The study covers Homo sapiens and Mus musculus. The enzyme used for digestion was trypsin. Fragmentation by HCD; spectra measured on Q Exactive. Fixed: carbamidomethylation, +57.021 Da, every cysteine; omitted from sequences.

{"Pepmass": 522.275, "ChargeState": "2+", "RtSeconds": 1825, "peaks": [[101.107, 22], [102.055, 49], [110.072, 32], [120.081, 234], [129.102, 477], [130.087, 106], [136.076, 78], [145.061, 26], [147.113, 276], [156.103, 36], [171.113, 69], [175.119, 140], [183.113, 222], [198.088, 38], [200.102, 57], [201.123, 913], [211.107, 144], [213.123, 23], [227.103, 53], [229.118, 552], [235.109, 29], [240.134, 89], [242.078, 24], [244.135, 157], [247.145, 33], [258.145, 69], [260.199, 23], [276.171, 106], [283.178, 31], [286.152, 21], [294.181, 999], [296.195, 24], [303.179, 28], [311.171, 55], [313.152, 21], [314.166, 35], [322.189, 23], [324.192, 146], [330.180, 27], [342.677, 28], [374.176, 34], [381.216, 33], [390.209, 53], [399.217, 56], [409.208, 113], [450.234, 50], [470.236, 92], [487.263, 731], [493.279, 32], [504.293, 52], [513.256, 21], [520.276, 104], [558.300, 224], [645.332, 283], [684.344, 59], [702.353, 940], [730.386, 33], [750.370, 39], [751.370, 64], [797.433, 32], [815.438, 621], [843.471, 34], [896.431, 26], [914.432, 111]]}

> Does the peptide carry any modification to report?
No, nothing to report.

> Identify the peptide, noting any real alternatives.
EVLGSAPSGAR (prob. 90%)

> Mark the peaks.
| m/z | ion |
|---|---|
| 702.35 | y_8 |
| 201.12 | a_2 |
| 487.26 | y_5 |
| 815.44 | y_9 |
| 229.12 | b_2 |
| 645.33 | y_7 |
| 558.30 | y_6 |
| 244.14 | y_5^2 |
| 324.19 | b_3-H2O |
| 211.11 | b_2-H2O |
| 175.12 | y_1 |
| 470.24 | y_5-NH3 |
| 240.13 | int(LGS-H2O) |
| 171.11 | int(LG) |
| 258.15 | int(LGS) |
| 684.34 | y_8-H2O |
| 390.21 | y_4 |
| 102.06 | a_1 |
| 314.17 | y_7-H2O^2 |
| 381.22 | b_4-H2O |
| 797.43 | y_9-H2O |
| 303.18 | y_3 |
| 342.68 | y_8-H2O^2 |
| 145.06 | int(GS) |
| 286.15 | y_3-NH3 |
| 313.15 | int(GSAP) |